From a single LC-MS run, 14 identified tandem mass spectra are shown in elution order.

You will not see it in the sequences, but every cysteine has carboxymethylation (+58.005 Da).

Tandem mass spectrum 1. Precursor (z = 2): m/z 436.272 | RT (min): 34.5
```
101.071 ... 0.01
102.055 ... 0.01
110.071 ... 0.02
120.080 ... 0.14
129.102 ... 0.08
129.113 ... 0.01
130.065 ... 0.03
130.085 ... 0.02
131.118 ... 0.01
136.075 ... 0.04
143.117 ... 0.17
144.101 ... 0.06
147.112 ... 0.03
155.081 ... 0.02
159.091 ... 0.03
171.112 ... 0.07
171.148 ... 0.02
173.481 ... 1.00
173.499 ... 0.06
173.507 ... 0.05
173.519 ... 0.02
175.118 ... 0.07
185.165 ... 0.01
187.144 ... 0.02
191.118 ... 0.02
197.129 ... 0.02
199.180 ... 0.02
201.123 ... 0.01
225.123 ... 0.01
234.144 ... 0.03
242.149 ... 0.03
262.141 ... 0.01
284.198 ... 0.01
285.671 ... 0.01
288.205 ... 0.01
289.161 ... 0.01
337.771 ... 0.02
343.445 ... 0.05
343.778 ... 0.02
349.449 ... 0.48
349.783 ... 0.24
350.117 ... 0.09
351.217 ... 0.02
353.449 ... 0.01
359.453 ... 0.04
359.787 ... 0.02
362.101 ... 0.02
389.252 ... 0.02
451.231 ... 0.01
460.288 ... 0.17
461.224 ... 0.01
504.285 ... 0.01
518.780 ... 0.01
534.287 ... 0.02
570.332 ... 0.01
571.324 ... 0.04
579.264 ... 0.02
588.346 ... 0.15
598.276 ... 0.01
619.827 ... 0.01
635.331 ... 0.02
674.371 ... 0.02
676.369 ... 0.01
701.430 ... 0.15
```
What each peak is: 101.071 immonium Q; 129.113 immonium R; 143.117 a2; 171.112 b2; 175.118 y1; 284.198 b3; 285.671 y5-H2O(2+); 288.205 y2; 351.217 y6(2+); 389.252 y3; 460.288 y4; 570.332 y5-H2O; 571.324 y5-NH3; 588.346 y5; 701.430 y6
Best hit: AVLQATLR (prob. 0.99)
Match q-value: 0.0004

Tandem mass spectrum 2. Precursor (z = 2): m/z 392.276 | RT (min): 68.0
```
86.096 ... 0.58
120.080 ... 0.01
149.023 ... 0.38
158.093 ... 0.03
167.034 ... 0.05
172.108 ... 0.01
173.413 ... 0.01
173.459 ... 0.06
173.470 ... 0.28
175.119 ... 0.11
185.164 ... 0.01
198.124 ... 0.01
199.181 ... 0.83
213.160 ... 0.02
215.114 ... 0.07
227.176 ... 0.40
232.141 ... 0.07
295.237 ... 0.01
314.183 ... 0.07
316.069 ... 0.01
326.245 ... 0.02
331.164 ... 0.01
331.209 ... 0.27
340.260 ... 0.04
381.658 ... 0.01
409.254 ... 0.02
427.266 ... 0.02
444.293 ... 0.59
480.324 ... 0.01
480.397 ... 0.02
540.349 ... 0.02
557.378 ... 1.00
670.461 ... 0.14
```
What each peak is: 86.096 immonium L/I; 158.093 y1-NH3; 175.119 y1; 185.164 internal-LV-CO; 199.181 a2; 213.160 internal-LV; 215.114 y2-NH3; 227.176 b2; 232.141 y2; 314.183 y3-NH3; 326.245 internal-ILV; 331.209 y3; 340.260 b3; 427.266 y4-NH3; 444.293 y4; 540.349 y5-NH3; 557.378 y5; 670.461 y6
Best hit: LLILVGR (prob. 0.99)
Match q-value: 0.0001

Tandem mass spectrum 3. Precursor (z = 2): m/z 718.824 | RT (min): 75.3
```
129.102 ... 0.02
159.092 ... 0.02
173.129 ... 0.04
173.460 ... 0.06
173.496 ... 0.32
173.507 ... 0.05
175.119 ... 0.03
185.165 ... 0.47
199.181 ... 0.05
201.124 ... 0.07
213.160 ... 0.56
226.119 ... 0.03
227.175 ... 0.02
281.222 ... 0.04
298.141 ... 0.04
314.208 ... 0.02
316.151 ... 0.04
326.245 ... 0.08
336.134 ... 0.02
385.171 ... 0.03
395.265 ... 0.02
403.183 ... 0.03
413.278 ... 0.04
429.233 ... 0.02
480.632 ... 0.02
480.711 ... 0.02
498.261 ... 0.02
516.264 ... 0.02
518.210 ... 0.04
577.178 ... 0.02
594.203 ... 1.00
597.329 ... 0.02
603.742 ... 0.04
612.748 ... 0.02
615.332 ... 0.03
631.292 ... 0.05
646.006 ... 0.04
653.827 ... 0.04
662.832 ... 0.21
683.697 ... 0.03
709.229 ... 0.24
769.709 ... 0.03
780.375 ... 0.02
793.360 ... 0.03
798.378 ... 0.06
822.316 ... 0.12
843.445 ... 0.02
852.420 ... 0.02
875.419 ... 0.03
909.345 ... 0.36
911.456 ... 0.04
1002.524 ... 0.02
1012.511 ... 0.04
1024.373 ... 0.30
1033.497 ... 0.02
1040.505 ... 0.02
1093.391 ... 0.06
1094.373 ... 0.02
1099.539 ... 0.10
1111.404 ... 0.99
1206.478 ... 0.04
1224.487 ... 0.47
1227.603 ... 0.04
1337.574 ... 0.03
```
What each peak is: 173.129 internal-IS-CO; 175.119 y1; 185.165 a2; 199.181 internal-LI-CO; 201.124 internal-IS; 213.160 b2; 227.175 internal-LI; 298.141 internal-ISD-H2O; 314.208 internal-LIS; 316.151 internal-ISD; 326.245 b3; 336.134 y2; 395.265 b4-H2O; 403.183 internal-ISDS; 413.278 b4; 429.233 internal-LISD; 577.178 y4-NH3; 594.203 y4; 597.329 b6-H2O; 603.742 y10-H2O(2+); 612.748 y10(2+); 615.332 b6; 709.229 y5; 822.316 y6; 843.445 b8; 909.345 y7; 1024.373 y8; 1093.391 y9-H2O; 1094.373 y9-NH3; 1111.404 y9; 1206.478 y10-H2O; 1224.487 y10; 1337.574 y11
Best hit: VLISDSLDPCCR (prob. 0.99)
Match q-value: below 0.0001
Probable second peptide in the scan: IPQSTLSEFYPR (2+, m/z 719.37): 798.378 y6; 1012.511 y8; 1099.539 y9; 1227.603 y10

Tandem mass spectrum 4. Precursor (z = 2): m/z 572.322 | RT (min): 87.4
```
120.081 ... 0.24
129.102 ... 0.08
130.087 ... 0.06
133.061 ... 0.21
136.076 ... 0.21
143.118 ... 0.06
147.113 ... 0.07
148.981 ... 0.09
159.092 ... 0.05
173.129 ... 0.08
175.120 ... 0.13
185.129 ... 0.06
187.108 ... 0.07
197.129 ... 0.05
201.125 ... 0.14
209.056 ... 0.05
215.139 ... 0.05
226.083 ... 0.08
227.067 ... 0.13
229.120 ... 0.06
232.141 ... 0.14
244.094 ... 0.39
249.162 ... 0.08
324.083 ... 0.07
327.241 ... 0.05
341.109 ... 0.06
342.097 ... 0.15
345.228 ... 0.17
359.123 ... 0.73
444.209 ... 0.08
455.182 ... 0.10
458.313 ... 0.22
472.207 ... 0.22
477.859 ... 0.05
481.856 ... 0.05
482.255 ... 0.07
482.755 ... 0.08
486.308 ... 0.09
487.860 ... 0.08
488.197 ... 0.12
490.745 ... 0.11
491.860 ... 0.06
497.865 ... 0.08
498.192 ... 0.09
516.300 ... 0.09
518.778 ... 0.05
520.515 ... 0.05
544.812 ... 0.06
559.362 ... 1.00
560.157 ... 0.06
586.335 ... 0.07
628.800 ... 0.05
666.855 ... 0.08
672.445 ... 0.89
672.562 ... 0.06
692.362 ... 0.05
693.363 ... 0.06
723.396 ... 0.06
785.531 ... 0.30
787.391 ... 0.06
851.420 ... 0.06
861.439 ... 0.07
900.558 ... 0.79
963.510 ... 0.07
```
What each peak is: 175.120 y1; 197.129 internal-IT-H2O; 201.125 internal-DL-CO; 215.139 internal-IT; 226.083 b2-H2O; 227.067 b2-NH3; 229.120 internal-DL; 232.141 y2; 244.094 b2; 341.109 b3-H2O; 342.097 b3-NH3; 345.228 y3; 359.123 b3; 444.209 a4; 455.182 b4-NH3; 458.313 y4; 472.207 b4; 559.362 y5; 672.445 y6; 785.531 y7; 900.558 y8
Best hit: DQDLITIIGR (prob. 0.99)
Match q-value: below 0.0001

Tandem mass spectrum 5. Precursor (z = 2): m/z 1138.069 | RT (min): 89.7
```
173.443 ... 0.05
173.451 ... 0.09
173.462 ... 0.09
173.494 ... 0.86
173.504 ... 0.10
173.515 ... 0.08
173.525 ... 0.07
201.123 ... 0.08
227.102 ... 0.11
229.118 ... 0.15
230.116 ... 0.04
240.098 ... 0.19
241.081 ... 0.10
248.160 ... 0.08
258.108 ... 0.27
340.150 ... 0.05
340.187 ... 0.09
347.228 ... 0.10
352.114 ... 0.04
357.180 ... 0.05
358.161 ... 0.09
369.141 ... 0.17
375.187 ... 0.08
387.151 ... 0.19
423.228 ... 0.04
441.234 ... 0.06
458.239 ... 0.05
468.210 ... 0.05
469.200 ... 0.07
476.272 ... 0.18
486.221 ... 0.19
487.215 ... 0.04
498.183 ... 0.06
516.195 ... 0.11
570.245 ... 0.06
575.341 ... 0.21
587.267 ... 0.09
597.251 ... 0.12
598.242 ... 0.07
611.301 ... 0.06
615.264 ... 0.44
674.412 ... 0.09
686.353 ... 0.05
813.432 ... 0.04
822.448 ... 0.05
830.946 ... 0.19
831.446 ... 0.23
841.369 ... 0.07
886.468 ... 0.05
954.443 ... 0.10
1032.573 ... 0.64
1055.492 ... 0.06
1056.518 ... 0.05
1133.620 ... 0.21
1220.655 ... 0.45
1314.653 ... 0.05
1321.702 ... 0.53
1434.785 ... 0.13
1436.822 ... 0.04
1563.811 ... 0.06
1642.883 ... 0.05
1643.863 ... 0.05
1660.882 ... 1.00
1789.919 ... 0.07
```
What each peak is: 201.123 a2; 227.102 internal-EP; 229.118 b2; 230.116 internal-EQ-CO; 240.098 internal-EQ-H2O; 248.160 y2; 258.108 internal-EQ; 340.150 b3-H2O; 340.187 internal-PEL; 347.228 y3; 358.161 b3; 369.141 internal-EEQ-H2O; 387.151 internal-EEQ; 441.234 internal-PELT; 458.239 internal-PNFV; 468.210 b4-H2O; 476.272 y4; 486.221 b4; 516.195 internal-EEQE; 575.341 y5; 587.267 a5; 597.251 b5-H2O; 598.242 b5-NH3; 615.264 b5; 674.412 y6; 686.353 internal-PNFVVE; 830.946 y15(2+); 831.446 y15(2+) 13C; 886.468 y16-H2O(2+); 954.443 b8; 1032.573 y9; 1055.492 b9; 1133.620 y10; 1220.655 y11; 1321.702 y12; 1434.785 y13; 1642.883 y15-H2O; 1643.863 y15-NH3; 1660.882 y15; 1789.919 y16
Best hit: VEEQEPELTSTPNFVVEVTK (prob. 0.99)
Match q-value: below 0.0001

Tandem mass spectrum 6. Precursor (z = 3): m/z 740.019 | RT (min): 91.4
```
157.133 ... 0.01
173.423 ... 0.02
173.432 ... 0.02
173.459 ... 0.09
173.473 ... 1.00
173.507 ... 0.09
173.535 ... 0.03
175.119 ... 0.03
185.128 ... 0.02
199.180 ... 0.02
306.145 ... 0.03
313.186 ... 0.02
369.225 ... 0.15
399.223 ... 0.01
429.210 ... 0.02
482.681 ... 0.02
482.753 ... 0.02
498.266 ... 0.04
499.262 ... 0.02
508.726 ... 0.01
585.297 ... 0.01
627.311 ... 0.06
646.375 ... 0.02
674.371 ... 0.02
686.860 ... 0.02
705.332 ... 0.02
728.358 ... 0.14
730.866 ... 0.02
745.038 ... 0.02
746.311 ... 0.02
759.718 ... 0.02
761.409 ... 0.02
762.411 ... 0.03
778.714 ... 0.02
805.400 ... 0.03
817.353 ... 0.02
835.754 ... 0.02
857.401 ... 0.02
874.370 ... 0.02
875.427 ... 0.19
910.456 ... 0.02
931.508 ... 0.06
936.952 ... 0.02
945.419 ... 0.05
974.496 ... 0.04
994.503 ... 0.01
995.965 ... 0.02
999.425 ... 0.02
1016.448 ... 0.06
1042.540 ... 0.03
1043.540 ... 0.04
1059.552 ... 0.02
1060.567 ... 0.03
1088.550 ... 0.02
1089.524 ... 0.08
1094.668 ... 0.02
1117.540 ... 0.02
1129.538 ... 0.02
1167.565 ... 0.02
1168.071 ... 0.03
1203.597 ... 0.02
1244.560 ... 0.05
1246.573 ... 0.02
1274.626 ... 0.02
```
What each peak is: 157.133 a2; 175.119 y1; 185.128 b2; 313.186 b3; 369.225 y3; 399.223 internal-ALDV; 429.210 y7-H2O(2+); 498.266 y4; 585.297 b6; 627.311 y5; 728.358 y6; 746.311 b7; 817.353 b8; 874.370 b9; 875.427 y7; 945.419 b10; 974.496 y8; 999.425 b11-NH3; 1016.448 b11; 1089.524 y9; 1129.538 b12; 1244.560 b13
Best hit: ALQSGQCAGAALDVFTEEPPR (prob. 0.99)
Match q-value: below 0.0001

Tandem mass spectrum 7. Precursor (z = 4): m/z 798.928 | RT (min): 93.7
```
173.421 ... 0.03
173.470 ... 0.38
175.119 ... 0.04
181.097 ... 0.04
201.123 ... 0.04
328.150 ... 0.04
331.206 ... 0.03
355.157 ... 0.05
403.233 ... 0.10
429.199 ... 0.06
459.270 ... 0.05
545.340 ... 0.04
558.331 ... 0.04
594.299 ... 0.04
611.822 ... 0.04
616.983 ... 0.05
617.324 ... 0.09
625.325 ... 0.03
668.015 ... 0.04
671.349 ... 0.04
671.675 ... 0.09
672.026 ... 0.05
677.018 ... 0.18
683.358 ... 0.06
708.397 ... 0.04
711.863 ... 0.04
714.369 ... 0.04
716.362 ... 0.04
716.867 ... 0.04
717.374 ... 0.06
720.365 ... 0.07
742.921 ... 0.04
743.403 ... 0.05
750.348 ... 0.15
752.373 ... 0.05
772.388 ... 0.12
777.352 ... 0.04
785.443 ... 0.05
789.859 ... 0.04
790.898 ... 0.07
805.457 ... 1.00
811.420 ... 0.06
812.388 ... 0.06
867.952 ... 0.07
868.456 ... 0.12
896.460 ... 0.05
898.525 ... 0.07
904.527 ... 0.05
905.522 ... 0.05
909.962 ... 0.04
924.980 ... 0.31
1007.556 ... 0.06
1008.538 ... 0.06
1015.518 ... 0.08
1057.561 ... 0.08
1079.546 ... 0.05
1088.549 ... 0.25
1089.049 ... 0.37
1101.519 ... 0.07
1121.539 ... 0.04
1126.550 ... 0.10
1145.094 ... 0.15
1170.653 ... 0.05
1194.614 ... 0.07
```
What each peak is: 175.119 y1; 201.123 internal-LS; 328.150 internal-PTE; 403.233 y7(2+); 545.340 y5; 616.983 b18(3+); 708.397 y6; 711.863 b13(2+); 805.457 y7; 811.420 b16(2+); 867.952 b17(2+); 868.456 b17(2+) 13C; 904.527 y8; 924.980 b18(2+); 1015.518 b20-NH3(2+); 1079.546 b21-H2O(2+); 1088.549 b21(2+); 1089.049 b21(2+) 13C; 1145.094 b22(2+); 1194.614 b23(2+)
Best hit: ITNNVQRPGFASHAAGINPTELVPYGLSLR (prob. 0.90)
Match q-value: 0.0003

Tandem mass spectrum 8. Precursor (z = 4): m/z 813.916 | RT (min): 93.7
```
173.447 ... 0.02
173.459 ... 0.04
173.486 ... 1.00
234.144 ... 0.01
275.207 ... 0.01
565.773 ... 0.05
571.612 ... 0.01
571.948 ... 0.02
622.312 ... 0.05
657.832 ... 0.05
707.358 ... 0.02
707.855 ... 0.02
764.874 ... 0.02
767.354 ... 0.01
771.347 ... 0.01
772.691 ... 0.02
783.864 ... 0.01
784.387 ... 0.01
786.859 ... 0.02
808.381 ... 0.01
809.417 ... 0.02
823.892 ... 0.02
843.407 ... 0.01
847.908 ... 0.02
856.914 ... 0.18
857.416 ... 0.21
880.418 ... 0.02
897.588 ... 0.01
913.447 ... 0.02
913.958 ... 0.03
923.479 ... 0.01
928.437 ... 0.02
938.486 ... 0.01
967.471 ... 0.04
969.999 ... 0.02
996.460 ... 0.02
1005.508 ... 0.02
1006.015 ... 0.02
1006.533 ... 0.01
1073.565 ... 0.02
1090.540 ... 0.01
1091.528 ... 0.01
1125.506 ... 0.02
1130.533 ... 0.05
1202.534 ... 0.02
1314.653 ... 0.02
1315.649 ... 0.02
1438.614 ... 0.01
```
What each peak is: 275.207 y2; 571.612 y16(3+); 571.948 y16(3+) 13C; 707.358 y13(2+); 707.855 y13(2+) 13C; 764.874 y14(2+); 771.347 b8; 808.381 y15(2+); 809.417 p-H2O(4+); 847.908 y16-H2O(2+); 856.914 y16(2+); 857.416 y16(2+) 13C; 913.447 y17(2+); 967.471 b10; 969.999 y18(2+); 1005.508 y19(2+); 1006.015 y19(2+) 13C; 1130.533 b11; 1314.653 b13; 1315.649 b13 13C
Best hit: SPEVGAETPVYLALLPSDAEGPHGQFVTDKK (prob. 0.90)
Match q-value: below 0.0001

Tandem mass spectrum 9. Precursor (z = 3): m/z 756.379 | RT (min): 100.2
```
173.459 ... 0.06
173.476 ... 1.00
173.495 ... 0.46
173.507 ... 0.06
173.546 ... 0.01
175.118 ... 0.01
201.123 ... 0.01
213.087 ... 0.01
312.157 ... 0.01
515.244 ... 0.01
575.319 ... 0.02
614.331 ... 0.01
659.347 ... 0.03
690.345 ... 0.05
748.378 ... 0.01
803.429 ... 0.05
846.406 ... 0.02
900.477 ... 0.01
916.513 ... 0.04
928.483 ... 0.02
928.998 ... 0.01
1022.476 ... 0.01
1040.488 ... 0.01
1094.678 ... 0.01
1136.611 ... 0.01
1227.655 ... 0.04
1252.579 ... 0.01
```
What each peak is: 175.118 y1; 515.244 b6; 575.319 y5; 614.331 y11(2+); 690.345 y6; 803.429 y7; 916.513 y8; 1022.476 b10-H2O; 1040.488 b10; 1227.655 y11
Best hit: GTAEGVYYQAPDVLLDAETVR (prob. 0.90)
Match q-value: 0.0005

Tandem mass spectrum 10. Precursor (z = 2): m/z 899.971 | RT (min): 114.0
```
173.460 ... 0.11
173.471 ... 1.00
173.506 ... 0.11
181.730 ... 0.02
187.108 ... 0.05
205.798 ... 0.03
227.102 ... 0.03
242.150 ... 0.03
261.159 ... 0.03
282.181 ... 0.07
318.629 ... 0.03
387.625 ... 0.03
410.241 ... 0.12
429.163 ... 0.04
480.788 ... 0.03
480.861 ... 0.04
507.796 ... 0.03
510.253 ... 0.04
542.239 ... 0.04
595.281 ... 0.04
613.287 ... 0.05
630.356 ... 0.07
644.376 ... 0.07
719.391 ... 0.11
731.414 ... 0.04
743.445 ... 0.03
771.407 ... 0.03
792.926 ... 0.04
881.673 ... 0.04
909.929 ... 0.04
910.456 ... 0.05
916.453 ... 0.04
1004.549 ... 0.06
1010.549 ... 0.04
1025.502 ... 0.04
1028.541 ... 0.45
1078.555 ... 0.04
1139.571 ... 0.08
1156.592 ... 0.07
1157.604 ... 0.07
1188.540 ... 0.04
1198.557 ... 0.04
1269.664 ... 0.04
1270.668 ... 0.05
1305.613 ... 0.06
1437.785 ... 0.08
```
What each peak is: 187.108 a2; 282.181 internal-PAL; 410.241 internal-PALQ; 644.376 y5; 719.391 y13(2+); 731.414 y6; 771.407 b7; 792.926 y14(2+); 1010.549 y9-H2O; 1028.541 y9; 1139.571 y10-NH3; 1156.592 y10; 1157.604 y10 13C; 1269.664 y11; 1270.668 y11 13C; 1437.785 y13
Best hit: DVFPALQPEASPLTWK (prob. 0.90)
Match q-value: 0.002

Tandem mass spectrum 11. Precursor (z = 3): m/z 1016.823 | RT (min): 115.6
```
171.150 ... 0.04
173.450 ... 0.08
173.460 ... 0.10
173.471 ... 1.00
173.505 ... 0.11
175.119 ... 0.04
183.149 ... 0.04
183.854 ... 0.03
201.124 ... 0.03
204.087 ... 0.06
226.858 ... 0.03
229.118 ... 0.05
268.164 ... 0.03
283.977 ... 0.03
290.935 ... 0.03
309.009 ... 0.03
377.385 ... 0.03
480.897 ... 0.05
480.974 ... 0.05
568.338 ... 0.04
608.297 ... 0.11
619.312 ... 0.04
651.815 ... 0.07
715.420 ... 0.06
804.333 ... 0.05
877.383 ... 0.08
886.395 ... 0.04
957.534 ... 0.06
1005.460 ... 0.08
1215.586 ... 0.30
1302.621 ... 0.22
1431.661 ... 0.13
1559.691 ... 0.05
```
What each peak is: 171.150 a2; 175.119 y1; 568.338 b6; 608.297 y10(2+); 619.312 y5; 651.815 y11(2+); 715.420 b7; 877.383 y7; 957.534 b9; 1005.460 y8; 1215.586 y10; 1302.621 y11; 1431.661 y12
Best hit: VVAGQLFLESEESEVESPIQEEEDSLR (prob. 0.90)
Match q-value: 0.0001

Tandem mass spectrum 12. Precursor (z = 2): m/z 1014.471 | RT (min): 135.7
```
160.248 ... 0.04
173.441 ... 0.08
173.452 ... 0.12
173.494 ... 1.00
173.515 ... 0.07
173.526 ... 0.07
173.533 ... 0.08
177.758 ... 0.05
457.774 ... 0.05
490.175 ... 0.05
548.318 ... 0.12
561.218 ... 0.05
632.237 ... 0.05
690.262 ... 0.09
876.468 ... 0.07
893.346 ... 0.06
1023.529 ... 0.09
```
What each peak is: 490.175 b5; 548.318 y4; 561.218 b6; 690.262 b7; 876.468 y8; 1023.529 y9
Best hit: [+42.0106]-SASSDAEMAIFGEAAPYLR (prob. 0.90)
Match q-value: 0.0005

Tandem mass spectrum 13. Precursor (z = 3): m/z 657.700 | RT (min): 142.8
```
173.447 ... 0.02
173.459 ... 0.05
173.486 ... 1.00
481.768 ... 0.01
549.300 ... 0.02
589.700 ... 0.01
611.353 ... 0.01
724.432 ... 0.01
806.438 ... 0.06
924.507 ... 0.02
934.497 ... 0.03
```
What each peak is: 549.300 y5; 611.353 b6; 724.432 b7; 806.438 y8; 934.497 y9
Best hit: QQLAGLIAELQGSLSSLSR (prob. 0.90)
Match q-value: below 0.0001

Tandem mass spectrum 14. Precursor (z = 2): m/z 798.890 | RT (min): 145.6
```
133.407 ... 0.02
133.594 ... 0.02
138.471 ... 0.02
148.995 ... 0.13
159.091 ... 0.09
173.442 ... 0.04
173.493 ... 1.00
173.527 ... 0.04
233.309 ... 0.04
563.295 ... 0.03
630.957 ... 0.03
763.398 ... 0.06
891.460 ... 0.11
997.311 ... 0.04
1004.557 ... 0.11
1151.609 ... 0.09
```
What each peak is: 159.091 immonium W; 563.295 y5; 763.398 y7; 891.460 y8; 1004.557 y9; 1151.609 y10
Best hit: DGSWFIQSLCAALK (prob. 0.90)
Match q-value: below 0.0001

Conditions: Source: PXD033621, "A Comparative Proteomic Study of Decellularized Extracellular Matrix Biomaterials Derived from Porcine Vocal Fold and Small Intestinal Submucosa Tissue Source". The specimen is from Sus scrofa. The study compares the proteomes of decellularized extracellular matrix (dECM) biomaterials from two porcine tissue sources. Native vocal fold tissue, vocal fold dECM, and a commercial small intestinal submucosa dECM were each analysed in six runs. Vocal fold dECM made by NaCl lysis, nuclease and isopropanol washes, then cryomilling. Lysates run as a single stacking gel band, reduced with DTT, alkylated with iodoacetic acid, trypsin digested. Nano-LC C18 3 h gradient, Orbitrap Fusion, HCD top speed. Experimental condition: material: vocal fold; treatment: decellularized. Proteins were cut into peptides with trypsin. MS used: Orbitrap Fusion.